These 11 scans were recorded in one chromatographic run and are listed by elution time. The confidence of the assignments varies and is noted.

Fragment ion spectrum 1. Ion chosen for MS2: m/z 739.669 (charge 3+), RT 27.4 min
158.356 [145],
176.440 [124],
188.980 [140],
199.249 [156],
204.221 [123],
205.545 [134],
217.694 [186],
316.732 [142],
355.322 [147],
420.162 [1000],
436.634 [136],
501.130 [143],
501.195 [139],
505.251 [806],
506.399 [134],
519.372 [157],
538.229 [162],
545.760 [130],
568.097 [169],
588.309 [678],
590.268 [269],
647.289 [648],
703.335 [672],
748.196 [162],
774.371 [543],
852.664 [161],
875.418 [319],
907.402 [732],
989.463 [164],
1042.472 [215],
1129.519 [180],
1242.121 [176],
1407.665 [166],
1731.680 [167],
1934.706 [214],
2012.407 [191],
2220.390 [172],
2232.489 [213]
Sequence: [Gln->pyro-Glu]-QHGNIGGPYYGTNTADTGTGPR (high)
PTMs: cyclisation to pyroglutamate on the N-terminus; Theoretical neutral mass: 2215.9883 Da; Residues whose order the peaks leave open: Q1-N4, I5-G6, P8-Y9, Y10-G11, T17-R22
Identified fragments:
588.309	y6
703.335	y7
774.371	y8
875.418	y9
989.463	y10
545.760	y11^2+
420.162	b4
590.268	b6
647.289	b7
907.402	b9
1129.519	y12-H2O

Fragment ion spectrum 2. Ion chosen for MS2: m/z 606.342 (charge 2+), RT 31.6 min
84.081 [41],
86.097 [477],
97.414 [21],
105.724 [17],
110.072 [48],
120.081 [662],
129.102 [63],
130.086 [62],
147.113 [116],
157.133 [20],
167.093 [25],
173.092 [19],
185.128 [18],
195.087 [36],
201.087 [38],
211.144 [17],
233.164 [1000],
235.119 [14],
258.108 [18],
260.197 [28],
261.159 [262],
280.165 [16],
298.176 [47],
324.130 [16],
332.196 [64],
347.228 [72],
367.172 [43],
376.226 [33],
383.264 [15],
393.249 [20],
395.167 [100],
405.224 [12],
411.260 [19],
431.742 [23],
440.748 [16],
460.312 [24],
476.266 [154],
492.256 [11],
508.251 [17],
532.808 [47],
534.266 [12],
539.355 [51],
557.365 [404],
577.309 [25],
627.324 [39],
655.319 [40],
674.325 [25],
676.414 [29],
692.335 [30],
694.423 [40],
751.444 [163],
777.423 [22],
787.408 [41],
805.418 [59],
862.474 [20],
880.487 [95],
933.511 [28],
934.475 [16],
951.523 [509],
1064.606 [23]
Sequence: FIAEGHPLSLK (very high)
PTMs: none; Theoretical neutral mass: 1210.6710 Da; Residues whose order the peaks leave open: none
Identified fragments:
147.113	y1
260.197	y2
347.228	y3
460.312	y4
557.365	y5
694.423	y6
751.444	y7
376.226	y7^2+
880.487	y8
440.748	y8^2+
951.523	y9
476.266	y9^2+
1064.606	y10
532.808	y10^2+
261.159	b2
332.196	b3
655.319	b6
129.102	y1-H2O
130.086	y1-NH3
539.355	y5-H2O
676.414	y6-H2O
862.474	y8-H2O
431.742	y8-H2O^2+
933.511	y9-H2O
934.475	b9-H2O
233.164	a2
627.324	a6
157.133	internal IA-CO
167.093	internal GH-CO
173.092	internal AE-CO
185.128	internal IA
195.087	internal GH
201.087	internal AE
211.144	internal PL
235.119	internal HP
258.108	internal AEG
280.165	internal PLS-H2O
298.176	internal PLS
324.130	internal EGH
395.167	internal AEGH
405.224	internal GHPL
411.260	internal PLSL
84.081	immonium K-NH3
86.097	immonium L/I
110.072	immonium H
120.081	immonium F

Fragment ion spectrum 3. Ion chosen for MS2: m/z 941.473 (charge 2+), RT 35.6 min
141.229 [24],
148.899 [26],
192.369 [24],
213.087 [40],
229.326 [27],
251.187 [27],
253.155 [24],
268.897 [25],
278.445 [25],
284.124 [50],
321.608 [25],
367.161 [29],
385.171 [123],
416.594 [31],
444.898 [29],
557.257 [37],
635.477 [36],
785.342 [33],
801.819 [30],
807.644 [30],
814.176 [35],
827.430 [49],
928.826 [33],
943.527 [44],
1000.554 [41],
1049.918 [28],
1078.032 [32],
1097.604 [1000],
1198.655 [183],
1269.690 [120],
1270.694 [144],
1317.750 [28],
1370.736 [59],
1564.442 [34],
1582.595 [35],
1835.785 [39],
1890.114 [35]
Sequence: NNPDATATPGGVAASVAAAAR (high)
PTMs: none; Theoretical neutral mass: 1880.9341 Da; Residues whose order the peaks leave open: P3-A5, G11-R21
Identified fragments:
943.527	y11
1000.554	y12
1097.604	y13
1198.655	y14
1269.690	y15
1370.736	y16
827.430	y19^2+
785.342	b8
213.087	internal PD
284.124	internal PDA
385.171	internal PDAT
557.257	internal PDATAT
1270.694	y15 isotope

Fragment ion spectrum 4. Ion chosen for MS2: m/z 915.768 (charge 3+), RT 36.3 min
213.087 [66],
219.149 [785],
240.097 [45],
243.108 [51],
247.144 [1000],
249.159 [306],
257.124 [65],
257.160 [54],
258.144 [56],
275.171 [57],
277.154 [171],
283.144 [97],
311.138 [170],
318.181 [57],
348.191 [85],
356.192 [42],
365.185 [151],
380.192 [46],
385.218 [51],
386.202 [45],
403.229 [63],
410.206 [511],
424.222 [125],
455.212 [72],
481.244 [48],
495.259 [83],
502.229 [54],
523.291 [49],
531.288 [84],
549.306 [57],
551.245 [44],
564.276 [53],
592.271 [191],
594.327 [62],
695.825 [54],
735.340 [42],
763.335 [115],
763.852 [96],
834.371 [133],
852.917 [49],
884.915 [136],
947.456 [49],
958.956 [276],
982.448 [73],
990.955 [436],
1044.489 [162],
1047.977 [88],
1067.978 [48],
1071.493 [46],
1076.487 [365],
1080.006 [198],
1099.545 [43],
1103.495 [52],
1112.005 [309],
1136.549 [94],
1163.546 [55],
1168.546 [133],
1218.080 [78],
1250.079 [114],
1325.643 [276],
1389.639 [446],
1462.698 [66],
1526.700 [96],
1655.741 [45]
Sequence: VFYLAGNPDIEHPETM[Oxidation]QQQQQQK (very high)
PTMs: oxidation on M16; Theoretical neutral mass: 2744.2864 Da; Residues whose order the peaks leave open: V1-F2, P8-D9, P13-E14, T15-Q19, Q22-K23
Identified fragments:
275.171	y2
403.229	y3
531.288	y4
1163.546	y9
1389.639	y11
1526.700	y12
763.852	y12^2+
1655.741	y13
884.915	y14^2+
990.955	y16^2+
1047.977	y17^2+
1076.487	y18^2+
1112.005	y19^2+
1168.546	y20^2+
1250.079	y21^2+
247.144	b2
410.206	b3
523.291	b4
594.327	b5
257.160	y2-H2O
258.144	y2-NH3
385.218	y3-H2O
386.202	y3-NH3
1099.545	y9-CH4SO
1325.643	y11-CH4SO
1462.698	y12-CH4SO
852.917	y14-CH4SO^2+
958.956	y16-CH4SO^2+
982.448	y16-NH3^2+
1044.489	y18-CH4SO^2+
1067.978	y18-NH3^2+
1080.006	y19-CH4SO^2+
1103.495	y19-NH3^2+
1136.549	y20-CH4SO^2+
1218.080	y21-CH4SO^2+
219.149	a2
213.087	internal PD
243.108	internal AGN
249.159	internal YL-CO
257.124	internal QQ
277.154	internal YL
283.144	internal FY-CO
311.138	internal FY
348.191	internal YLA
356.192	internal LAGN
380.192	internal IEH
424.222	internal FYL
455.212	internal PDIE
495.259	internal FYLA
592.271	internal PDIEH

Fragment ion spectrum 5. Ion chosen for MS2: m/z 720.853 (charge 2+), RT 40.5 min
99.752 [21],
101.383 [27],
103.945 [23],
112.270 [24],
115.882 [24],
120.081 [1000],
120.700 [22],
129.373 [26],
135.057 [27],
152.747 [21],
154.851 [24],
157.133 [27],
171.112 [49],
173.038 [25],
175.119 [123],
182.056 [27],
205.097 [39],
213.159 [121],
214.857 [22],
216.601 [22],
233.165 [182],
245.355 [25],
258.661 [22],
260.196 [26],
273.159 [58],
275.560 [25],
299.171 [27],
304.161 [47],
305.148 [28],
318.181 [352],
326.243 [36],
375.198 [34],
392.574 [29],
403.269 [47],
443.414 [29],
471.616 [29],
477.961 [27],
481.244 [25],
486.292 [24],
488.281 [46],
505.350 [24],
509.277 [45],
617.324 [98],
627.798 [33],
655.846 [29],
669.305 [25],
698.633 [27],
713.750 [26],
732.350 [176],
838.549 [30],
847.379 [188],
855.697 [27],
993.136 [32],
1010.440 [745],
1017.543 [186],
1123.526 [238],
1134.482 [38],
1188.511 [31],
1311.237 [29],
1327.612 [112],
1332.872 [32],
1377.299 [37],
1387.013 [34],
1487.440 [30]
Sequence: LGFIYDDELAER (very high)
PTMs: none; Theoretical neutral mass: 1439.6933 Da; Residues whose order the peaks leave open: none
Identified fragments:
175.119	y1
304.161	y2
375.198	y3
488.281	y4
617.324	y5
732.350	y6
847.379	y7
1010.440	y8
1123.526	y9
1327.612	y11
171.112	b2
318.181	b3
205.097	internal GF
481.244	internal GFIY
120.081	immonium F

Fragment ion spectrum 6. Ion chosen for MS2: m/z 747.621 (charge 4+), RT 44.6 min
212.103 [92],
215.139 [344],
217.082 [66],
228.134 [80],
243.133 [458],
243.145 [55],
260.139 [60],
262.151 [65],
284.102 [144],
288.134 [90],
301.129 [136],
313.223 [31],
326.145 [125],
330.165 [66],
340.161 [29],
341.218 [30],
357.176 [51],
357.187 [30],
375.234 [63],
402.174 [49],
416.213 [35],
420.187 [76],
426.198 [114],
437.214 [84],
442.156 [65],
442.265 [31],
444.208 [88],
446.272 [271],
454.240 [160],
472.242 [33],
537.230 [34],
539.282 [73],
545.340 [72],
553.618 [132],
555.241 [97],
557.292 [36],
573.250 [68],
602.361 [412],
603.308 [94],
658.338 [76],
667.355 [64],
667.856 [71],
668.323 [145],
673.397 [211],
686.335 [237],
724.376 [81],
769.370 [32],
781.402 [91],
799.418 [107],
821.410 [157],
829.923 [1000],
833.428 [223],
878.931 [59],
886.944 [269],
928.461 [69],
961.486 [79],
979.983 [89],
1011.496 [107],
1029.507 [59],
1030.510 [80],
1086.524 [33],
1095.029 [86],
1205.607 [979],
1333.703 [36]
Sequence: IESEGGLIETWNPNNKPFQC[Carbamidomethyl]AGVALSR (very high)
PTMs: carbamidomethylation on C20; Theoretical neutral mass: 2986.4607 Da; Residues whose order the peaks leave open: I1-E2, E4-G6, P17-F18, S26-R27
Identified fragments:
262.151	y2
375.234	y3
446.272	y4
545.340	y5
602.361	y6
673.397	y7
833.428	y8
961.486	y9
1205.607	y11
603.308	y11^2+
1333.703	y12
667.355	y12^2+
724.376	y13^2+
781.402	y14^2+
829.923	y15^2+
553.618	y15^3+
886.944	y16^2+
979.983	y17^2+
1030.510	y18^2+
1095.029	y19^2+
243.133	b2
330.165	b3
573.250	b6
686.335	b7
799.418	b8
928.461	b9
1029.507	b10
472.242	y9-H2O^2+
821.410	y15-NH3^2+
1086.524	y19-NH3^2+
555.241	b6-H2O
668.323	b7-H2O
1011.496	b10-H2O
215.139	a2
658.338	a7
212.103	internal NP
217.082	internal ES
228.134	internal GGL
243.145	internal NK
260.139	internal TW-CO
288.134	internal TW
301.129	internal WN
326.145	internal NPN
341.218	internal GGLI
357.176	internal EGGL
357.187	internal NNK
402.174	internal TWN
454.240	internal PNNK
667.856	y12^2+ isotope

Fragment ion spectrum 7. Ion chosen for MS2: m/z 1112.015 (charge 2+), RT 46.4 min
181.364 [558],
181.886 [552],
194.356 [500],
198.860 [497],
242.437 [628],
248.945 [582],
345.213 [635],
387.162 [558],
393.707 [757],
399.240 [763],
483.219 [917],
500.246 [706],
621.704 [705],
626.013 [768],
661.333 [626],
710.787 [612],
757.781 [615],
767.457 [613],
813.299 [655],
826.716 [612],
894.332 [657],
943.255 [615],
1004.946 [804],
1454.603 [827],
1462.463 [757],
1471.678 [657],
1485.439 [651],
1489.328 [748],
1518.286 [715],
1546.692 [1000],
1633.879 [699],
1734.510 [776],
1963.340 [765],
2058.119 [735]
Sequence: NTGNLLGVC[Carbamidomethyl]GM[Oxidation]NYFASYPTK (low)
Identified fragments:
345.213	y3
1454.603	y12
387.162	b4
500.246	b5
1546.692	y14-CH4SO
483.219	b5-NH3

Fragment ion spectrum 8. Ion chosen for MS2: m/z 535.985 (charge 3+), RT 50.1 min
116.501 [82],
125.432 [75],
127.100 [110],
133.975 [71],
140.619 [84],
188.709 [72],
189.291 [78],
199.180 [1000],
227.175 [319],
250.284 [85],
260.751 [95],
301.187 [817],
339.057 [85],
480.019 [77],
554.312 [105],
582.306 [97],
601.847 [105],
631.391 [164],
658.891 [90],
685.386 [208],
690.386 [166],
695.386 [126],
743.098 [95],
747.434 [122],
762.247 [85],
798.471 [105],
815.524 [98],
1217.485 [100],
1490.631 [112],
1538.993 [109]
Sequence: LLLAM[Oxidation]LHIPVSTPGK (high)
PTMs: oxidation on M5; Theoretical neutral mass: 1604.9324 Da; Residues whose order the peaks leave open: L3-H7, P9-T12, P13-K15
Identified fragments:
301.187	y3
685.386	y7
798.471	y8
690.386	y13^2+
227.175	b2
199.180	a2

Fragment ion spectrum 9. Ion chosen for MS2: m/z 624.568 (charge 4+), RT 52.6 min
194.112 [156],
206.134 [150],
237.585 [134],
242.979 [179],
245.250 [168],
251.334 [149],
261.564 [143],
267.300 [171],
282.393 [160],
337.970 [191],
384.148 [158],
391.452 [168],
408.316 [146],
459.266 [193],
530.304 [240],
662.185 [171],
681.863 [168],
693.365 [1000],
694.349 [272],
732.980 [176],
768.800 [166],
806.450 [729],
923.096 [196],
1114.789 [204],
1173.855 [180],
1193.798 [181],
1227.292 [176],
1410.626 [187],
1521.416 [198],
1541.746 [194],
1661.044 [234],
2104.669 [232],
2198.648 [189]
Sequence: NAM[Oxidation]FVPHYTLNANSIIYALNGR (low)
Identified fragments:
459.266	y4
530.304	y5
693.365	y6
806.450	y7

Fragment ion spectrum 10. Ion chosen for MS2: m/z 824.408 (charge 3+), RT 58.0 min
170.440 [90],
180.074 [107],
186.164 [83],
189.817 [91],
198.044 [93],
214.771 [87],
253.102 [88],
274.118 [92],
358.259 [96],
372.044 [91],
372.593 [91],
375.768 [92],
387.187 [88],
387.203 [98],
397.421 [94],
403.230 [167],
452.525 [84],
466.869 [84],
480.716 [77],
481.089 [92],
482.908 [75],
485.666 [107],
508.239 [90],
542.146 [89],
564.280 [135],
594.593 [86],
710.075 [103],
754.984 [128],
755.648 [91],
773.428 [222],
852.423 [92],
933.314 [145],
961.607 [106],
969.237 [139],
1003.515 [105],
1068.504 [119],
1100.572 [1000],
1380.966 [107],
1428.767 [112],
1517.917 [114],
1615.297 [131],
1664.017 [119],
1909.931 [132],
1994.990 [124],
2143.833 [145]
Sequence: FGSFAVITLC[Carbamidomethyl]AGM[Oxidation]PTEWAIVER (low)
Identified fragments:
403.230	y3
773.428	y6
1003.515	y8
1100.572	y9
274.118	b3-H2O

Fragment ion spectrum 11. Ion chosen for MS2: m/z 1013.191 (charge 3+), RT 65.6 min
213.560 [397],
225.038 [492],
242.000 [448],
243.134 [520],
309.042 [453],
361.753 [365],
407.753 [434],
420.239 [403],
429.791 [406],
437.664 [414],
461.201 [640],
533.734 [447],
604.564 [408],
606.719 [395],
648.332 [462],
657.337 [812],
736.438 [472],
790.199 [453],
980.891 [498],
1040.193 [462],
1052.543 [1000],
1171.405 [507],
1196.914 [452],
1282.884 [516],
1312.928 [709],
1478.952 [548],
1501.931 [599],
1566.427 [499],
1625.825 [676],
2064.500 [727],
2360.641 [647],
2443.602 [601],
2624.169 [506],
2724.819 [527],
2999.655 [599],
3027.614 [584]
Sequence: ELELDKFITHSVPFSEINTAFDLMLK (low)
Identified fragments:
1052.543	y9
1625.825	y14
243.134	b2
657.337	b11^2+
648.332	b11-H2O^2+

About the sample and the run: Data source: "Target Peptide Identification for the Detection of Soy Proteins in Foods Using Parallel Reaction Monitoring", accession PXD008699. Sample from Glycine max. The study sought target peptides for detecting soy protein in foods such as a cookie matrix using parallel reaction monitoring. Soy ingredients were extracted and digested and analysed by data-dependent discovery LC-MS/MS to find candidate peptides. Experimental condition: material: seed (soy ingredient); extract: Tris-HCl urea DTT PVPP buffer, tryptic digest. The proteins underwent trypsin digestion. Fragmentation: HCD; instrument: Q Exactive.